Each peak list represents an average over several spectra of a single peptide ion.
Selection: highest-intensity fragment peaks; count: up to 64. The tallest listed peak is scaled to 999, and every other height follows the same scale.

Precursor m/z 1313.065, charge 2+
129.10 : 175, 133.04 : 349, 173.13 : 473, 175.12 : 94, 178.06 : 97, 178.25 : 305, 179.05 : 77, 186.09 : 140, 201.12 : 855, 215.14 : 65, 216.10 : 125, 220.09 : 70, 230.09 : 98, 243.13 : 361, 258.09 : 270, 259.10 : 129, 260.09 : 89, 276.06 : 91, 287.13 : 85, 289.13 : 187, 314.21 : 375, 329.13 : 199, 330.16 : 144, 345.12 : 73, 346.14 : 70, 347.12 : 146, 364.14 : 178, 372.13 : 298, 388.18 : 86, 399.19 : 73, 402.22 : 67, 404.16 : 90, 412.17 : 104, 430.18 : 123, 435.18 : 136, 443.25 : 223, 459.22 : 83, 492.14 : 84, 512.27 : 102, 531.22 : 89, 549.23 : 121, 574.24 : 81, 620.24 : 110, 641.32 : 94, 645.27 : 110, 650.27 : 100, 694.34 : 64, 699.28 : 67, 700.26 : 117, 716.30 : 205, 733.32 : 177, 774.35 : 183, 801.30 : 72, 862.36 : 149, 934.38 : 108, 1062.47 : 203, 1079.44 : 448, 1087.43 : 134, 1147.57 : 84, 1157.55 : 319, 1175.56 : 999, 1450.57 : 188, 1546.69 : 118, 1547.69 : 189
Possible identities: {"SLLESEDC[Carbamidomethyl]KLPC[Carbamidomethyl]NPC[Carbamidomethyl]ATTNASGNS": "99%"}
Modifications: carbamidomethylation on C8, carbamidomethylation on C12 and carbamidomethylation on C15 | Elemental formula: C103H169N31O43S3 | Calculated mass: 2624.1153 Da | Intensity explained: 81% | Backbone bonds with an ion: 12 of 23 | Organism: Homo sapiens
Fragment matches: immonium C(cam) (133.04) | a_2 (173.13) | NA internal (186.09) | b_2 (201.12) | LE-CO internal (215.14) | TN internal (216.10) | y_2 (220.09) | PC[Carbamidomethyl]-CO internal (230.09) | LE internal (243.13) | PC[Carbamidomethyl] internal (258.09) | y_3-H2O (259.10) | y_3-NH3 (260.09) | DC[Carbamidomethyl] internal (276.06) | TNA internal (287.13) | C[Carbamidomethyl]K internal (289.13) | b_3 (314.21) | PC[Carbamidomethyl]A internal (329.13) | LES internal (330.16) | y_4-H2O (346.14) | y_4-NH3 (347.12) | y_4 (364.14) | PC[Carbamidomethyl]N internal (372.13) | ATTN internal (388.18) | C[Carbamidomethyl]KL internal (402.22) | DC[Carbamidomethyl]K internal (404.16) | PC[Carbamidomethyl]AT internal (430.18) | y_5 (435.18) | b_4 (443.25) | SEDC[Carbamidomethyl] internal (492.14) | b_5-H2O (512.27) | y_6-H2O (531.22) | y_6 (549.23) | b_6-H2O (641.32) | PC[Carbamidomethyl]ATTN internal (645.27) | y_7 (650.27) | PC[Carbamidomethyl]NPC[Carbamidomethyl]A internal (700.26) | y_8-H2O (733.32) | b_7 (774.35) | b_8 (934.38) | y_11 (1079.44) | a_10 (1147.57) | b_10-H2O (1157.55) | b_10 (1175.56) | y_14 (1450.57) | b_13 (1546.69) | b_13 13C (1547.69)

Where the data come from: Origin (species): Homo sapiens. The fragments were produced by HCD.